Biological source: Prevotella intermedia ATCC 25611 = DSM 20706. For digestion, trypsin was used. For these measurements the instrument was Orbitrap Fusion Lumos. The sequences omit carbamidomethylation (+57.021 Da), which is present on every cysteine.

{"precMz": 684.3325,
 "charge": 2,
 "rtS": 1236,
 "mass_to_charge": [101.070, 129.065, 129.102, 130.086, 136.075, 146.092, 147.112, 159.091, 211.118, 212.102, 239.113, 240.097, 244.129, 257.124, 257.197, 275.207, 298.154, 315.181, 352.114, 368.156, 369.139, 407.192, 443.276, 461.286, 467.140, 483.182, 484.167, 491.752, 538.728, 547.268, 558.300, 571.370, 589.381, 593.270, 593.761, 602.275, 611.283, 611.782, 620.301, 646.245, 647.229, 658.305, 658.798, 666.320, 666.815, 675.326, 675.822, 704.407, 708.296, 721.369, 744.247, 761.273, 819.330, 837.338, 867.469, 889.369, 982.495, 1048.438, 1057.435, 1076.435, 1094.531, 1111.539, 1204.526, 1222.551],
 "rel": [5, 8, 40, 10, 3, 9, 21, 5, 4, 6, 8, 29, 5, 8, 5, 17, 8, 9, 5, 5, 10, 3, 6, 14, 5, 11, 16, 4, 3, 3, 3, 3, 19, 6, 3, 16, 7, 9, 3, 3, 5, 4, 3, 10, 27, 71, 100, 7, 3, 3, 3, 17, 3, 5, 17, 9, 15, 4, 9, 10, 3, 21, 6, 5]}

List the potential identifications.
QQEDYDKWKK
Confidence in the match: 0.99
Competing matches: none close

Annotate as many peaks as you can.
a1 = 101.070 | y1-18 = 129.102 | y1-17 = 130.086 | imm Y = 136.075 | y1 = 147.112 | imm W = 159.091 | b2-18 = 239.113 | b2-17 = 240.097 | int DK = 244.129 | b2 = 257.124 | y2-18 = 257.197 | y2 = 275.207 | int KW = 315.181 | b3-18 = 368.156 | b3-17 = 369.139 | int YDK = 407.192 | y3-18 = 443.276 | y3 = 461.286 | b4-18 = 483.182 | b4-17 = 484.167 | y7(2+) = 491.752 | y8-18(2+) = 547.268 | int DKWK = 558.300 | y4-18 = 571.370 | y4 = 589.381 | int YDKW = 593.270 | b9-18(2+) = 602.275 | b9(2+) = 611.283 | b9(2+) iso1 = 611.782 | y9(2+) = 620.301 | b5-18 = 646.245 | b5-17 = 647.229 | precursor-18(2+) = 675.326 | precursor-17(2+) = 675.822 | y5 = 704.407 | b6-18 = 761.273 | y6 = 867.469 | b7-18 = 889.369 | y7 = 982.495 | b8-17 = 1076.435 | y8 = 1111.539 | b9-17 = 1204.526

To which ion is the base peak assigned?
The signal at m/z 675.822 is annotated precursor-17(2+): the whole peptide after loss of ammonia.

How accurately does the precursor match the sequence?
Taking 684.3331 as the calculated m/z, the error equals -0.9 ppm.

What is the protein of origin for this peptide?
SbsA Ig-like domain-containing protein (CTM46_01715, A0A2D3LI35), residues 382 to 391; number of other genes with the same peptide: 12.